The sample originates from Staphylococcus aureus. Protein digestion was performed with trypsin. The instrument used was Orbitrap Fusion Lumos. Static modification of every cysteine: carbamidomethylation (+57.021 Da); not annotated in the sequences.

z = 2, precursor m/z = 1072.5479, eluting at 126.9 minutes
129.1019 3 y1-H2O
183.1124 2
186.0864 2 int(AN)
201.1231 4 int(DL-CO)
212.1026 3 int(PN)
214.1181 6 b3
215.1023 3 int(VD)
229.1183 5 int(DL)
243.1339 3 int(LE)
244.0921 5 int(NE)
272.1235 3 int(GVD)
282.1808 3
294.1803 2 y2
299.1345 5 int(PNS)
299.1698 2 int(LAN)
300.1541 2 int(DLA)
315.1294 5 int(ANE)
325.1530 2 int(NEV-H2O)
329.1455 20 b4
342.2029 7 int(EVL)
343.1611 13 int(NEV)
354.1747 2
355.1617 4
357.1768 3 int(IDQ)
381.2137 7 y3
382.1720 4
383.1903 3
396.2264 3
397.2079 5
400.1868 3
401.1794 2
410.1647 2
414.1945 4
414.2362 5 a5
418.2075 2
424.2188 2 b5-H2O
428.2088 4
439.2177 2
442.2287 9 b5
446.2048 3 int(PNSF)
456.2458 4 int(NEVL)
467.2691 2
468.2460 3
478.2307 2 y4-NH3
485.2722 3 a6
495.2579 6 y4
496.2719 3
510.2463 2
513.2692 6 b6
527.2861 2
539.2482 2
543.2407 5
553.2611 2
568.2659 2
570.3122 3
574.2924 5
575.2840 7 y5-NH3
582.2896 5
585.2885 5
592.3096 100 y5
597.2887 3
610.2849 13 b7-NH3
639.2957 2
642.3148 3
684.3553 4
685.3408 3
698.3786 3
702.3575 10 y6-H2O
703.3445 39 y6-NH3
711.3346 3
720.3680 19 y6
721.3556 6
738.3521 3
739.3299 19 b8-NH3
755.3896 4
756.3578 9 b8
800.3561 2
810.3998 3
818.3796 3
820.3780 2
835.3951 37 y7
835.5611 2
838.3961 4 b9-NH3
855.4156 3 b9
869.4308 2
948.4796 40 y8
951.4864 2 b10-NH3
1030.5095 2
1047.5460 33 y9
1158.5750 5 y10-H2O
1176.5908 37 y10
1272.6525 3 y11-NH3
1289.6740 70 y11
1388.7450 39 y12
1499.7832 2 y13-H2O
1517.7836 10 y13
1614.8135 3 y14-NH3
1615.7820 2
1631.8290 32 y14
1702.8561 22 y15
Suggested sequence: GGVDLANEVLEVIDQPNSFK
Match confidence: confident, 99%
Precursor error: +0.7 ppm; Cleavages seen: 16 of 19; Protein match: Formate--tetrahydrofolate ligase (fhs, Q99TD2); Residues: 415-434; Residues the ladder does not order: G1-V3, F19-K20